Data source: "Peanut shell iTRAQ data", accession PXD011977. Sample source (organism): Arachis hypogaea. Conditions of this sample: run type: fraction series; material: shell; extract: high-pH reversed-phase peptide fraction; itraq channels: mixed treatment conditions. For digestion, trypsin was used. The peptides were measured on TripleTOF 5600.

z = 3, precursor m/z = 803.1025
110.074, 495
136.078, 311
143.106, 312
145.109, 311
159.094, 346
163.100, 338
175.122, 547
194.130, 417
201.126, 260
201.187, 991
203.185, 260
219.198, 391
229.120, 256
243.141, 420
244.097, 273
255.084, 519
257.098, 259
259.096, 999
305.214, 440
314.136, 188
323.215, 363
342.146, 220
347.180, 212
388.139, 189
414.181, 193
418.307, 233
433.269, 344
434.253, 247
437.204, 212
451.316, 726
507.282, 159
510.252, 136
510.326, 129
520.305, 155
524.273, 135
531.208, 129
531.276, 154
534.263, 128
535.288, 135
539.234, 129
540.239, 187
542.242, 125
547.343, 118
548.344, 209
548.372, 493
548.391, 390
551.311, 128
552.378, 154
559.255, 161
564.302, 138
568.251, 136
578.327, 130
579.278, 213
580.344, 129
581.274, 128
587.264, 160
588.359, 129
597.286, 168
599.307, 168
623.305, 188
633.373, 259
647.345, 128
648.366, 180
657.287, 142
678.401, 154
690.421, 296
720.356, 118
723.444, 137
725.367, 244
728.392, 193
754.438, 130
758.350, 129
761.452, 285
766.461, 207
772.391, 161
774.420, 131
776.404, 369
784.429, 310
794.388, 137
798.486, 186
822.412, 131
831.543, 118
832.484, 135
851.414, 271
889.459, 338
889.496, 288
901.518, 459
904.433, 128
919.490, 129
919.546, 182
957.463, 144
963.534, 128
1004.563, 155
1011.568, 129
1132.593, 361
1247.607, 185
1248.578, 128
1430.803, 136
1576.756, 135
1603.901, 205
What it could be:
#1 [+304.2054]-QSLGAASLQDGWLEIMLDR (0.99)
PTMs: an iTRAQ 8-plex tag on the N-terminus
Chemical formula: C98[13C]7H171N28[15N]O33S
Precursor error: +14.0 ppm
Backbone bonds with an ion: 12 of 18
Protein match: Alpha-mannosidase (Ahy_A10g047800, A0A445B3J8)
Protein positions: 930-948
Organism: Arachis hypogaea
Precursor neutral mass: 2406.286 Da
Order not shown by the fragments: L3-G4, S7-Q9, G11-W12, M16-D18
Matched peaks: W immonium 159.094, y1 175.122, tag ion 305.214, b1 433.269, b2 520.305, y4 534.263, y5 647.345, b4 690.421, b5 761.452, y6 776.404, b6 832.484, y7 889.496, b7-H2O 901.518, y9 1132.593, y10 1247.607